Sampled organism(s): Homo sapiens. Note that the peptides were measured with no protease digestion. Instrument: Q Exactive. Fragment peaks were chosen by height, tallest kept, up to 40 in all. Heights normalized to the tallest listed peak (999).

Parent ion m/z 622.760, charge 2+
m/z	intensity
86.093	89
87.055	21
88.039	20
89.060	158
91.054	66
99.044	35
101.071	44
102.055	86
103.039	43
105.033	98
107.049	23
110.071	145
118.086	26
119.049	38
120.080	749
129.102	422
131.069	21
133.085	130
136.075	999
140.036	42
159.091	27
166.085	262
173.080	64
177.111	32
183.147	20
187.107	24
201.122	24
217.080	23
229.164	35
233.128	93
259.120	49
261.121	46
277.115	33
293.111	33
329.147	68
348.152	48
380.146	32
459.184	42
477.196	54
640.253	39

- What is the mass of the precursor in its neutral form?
  Computed: 1243.505 Da. Method: (m/z − 1.00728) × 2.

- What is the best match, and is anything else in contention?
  PYSEYFEYF (confident)

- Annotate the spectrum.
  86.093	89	unassigned
87.055	21	unassigned
88.039	20	unassigned
89.060	158	unassigned
91.054	66	unassigned
99.044	35	unassigned
101.071	44	unassigned
102.055	86	imm E
103.039	43	unassigned
105.033	98	unassigned
107.049	23	unassigned
110.071	145	unassigned
118.086	26	unassigned
119.049	38	unassigned
120.080	749	imm F
129.102	422	unassigned
131.069	21	unassigned
133.085	130	unassigned
136.075	999	imm Y
140.036	42	unassigned
159.091	27	unassigned
166.085	262	y1
173.080	64	unassigned
177.111	32	unassigned
183.147	20	unassigned
187.107	24	unassigned
201.122	24	unassigned
217.080	23	int. SE
229.164	35	unassigned
233.128	93	a2
259.120	49	unassigned
261.121	46	b2
277.115	33	int. FE
293.111	33	int. EY
329.147	68	y2
348.152	48	b3
380.146	32	unassigned
459.184	42	b4-H2O
477.196	54	b4
640.253	39	b5

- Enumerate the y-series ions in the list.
  y1 and y2.

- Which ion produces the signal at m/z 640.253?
  It is b5 at m/z 640.253: the first 5 residues (PYSEY), charge 1+.

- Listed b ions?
  b2, b3, b4 and b5.

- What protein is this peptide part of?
  Histone deacetylase 3 (HDAC3, O15379), residues 324 to 332.